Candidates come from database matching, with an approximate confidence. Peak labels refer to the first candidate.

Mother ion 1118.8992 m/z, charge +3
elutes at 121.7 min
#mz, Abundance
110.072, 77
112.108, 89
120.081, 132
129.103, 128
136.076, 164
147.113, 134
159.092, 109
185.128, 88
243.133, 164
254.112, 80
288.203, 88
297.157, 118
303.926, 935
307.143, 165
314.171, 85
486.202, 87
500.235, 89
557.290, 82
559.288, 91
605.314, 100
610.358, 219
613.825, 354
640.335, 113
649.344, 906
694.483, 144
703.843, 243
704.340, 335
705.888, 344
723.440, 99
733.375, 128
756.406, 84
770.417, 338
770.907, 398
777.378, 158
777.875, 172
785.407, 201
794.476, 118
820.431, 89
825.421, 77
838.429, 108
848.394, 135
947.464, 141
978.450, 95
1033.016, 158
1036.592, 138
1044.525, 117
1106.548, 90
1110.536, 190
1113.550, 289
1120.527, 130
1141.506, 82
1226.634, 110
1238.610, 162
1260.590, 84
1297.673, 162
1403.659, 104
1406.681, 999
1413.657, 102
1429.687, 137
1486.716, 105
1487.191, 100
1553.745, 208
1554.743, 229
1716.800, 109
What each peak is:
m/z 1406.681: y(12)
m/z 649.344: b(12) 2+
m/z 613.825: b(11) 2+
m/z 705.888: b(13) 2+
m/z 770.417: b(14) 2+
m/z 704.340: y(12) 2+ 13C
m/z 1113.550: b(10)
m/z 703.843: y(12) 2+
m/z 1554.743: y(13) 13C
m/z 610.358: internal PKDVGI
m/z 1553.745: y(13)
m/z 1110.536: y(9)
m/z 777.875: y(13) 2+ 13C
m/z 243.133: internal LE
m/z 136.076: Y immonium
m/z 1238.610: y(10)
m/z 1297.673: b(12)
m/z 777.378: y(13) 2+
m/z 947.464: y(8)
m/z 848.394: y(7)
m/z 147.113: y(1)
m/z 120.081: F immonium
m/z 733.375: y(6)
m/z 129.103: y(1)-H2O
m/z 297.157: internal PAQ
m/z 640.335: b(12)-H2O 2+
m/z 1226.634: b(11)
m/z 159.092: W immonium
m/z 1716.800: y(14)
m/z 605.314: y(5)
m/z 559.288: internal PAQYV
m/z 185.128: internal LA
m/z 486.202: b(4)-H2O
m/z 314.171: internal ALE
m/z 557.290: b(10) 2+
Proposed peptide: TDTWPKDVGILALEVYFPAQYVDQTDLEK
Certainty: 99%
Other contenders: none close
Elemental formula: C155H232N34O49; Theoretical neutral mass: 3353.6707 Da; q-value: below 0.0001; Protein match: Hydroxymethylglutaryl-CoA synthase, mitochondrial (Hmgcs2, P54869); Precursor neutral mass: 3353.676 Da; Order not shown by the fragments: T1-I10, P18-A19, T25-E28

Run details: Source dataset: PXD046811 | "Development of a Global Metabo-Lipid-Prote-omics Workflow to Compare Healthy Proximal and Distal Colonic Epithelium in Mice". Species sampled: Mus musculus. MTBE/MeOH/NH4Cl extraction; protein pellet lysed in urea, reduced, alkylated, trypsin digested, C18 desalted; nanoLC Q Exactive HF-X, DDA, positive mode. Experimental condition: genotype: wild type; health: healthy. The digest was prepared with trypsin. MS2 spectra: HCD, acquired on Q Exactive HF-X.